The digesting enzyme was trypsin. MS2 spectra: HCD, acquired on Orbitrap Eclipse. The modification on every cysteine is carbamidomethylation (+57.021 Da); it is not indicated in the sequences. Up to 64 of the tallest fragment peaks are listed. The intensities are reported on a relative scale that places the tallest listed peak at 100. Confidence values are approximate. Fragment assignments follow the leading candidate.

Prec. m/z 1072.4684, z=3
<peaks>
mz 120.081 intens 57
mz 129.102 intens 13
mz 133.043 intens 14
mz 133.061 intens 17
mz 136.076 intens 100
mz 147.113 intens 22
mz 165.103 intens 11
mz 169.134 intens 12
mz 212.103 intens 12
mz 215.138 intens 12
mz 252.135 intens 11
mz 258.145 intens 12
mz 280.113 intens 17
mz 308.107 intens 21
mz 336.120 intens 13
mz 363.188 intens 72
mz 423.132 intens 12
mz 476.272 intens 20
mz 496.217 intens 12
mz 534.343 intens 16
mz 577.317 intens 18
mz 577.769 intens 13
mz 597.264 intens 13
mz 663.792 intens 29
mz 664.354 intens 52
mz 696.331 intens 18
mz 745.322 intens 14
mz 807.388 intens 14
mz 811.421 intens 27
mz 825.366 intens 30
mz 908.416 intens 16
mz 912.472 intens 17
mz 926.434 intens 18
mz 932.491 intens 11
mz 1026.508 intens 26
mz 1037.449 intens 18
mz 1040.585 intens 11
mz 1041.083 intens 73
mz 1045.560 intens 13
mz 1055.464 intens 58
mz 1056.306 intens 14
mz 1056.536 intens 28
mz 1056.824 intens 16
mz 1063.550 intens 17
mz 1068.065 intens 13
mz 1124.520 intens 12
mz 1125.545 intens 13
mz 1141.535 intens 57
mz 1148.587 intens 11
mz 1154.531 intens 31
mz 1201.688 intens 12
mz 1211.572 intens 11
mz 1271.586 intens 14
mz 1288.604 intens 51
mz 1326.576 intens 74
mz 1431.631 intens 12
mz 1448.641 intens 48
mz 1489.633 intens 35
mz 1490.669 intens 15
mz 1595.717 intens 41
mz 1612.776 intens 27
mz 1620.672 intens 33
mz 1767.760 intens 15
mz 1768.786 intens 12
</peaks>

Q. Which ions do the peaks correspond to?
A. 136.076 is immonium Y | 1326.576 is b13 | 363.188 is y3 | 1055.464 is b10 | 120.081 is immonium F | 1141.535 is y10 | 664.354 is y6 | 1288.604 is y11 | 1448.641 is y12 | 1595.717 is y13 | 1489.633 is b14 | 1620.672 is b15 | 1154.531 is b11 | 825.366 is b8 | 663.792 is b13++ | 811.421 is y7 | 1026.508 is y9 | 147.113 is y1 | 308.107 is internal-FC | 476.272 is y4 | 696.331 is b7 | 577.317 is y5 | 1037.449 is b10-H2O | 926.434 is b9 | 912.472 is y8 | 280.113 is internal-FC-CO | 908.416 is b9-H2O | 1767.760 is b16 | 1271.586 is y11-NH3 | 745.322 is b14++ | 133.043 is immonium C(cam) | 336.120 is internal-GDY | 597.264 is b6 | 129.102 is y1-H2O | 577.769 is b11++ | 496.217 is b5 | 215.138 is internal-TI | 1124.520 is y10-NH3 | 1431.631 is y12-NH3 | 423.132 is internal-CFD | 258.145 is y2-H2O | 1211.572 is b12

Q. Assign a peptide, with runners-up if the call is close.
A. {"SDGVHTVETEVGDYMFCFDNTFSTISEK": "99%"}

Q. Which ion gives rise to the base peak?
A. m/z 136.076 represents immonium Y, namely the immonium ion of tyrosine.

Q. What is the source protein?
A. Transmembrane emp24 domain-containing protein 5 (TMED5, Q9Y3A6), residues 91 to 118.

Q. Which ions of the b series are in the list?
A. b5, b6, b7, b8, b9, b10, b11, b12, b13, b14, b15 and b16.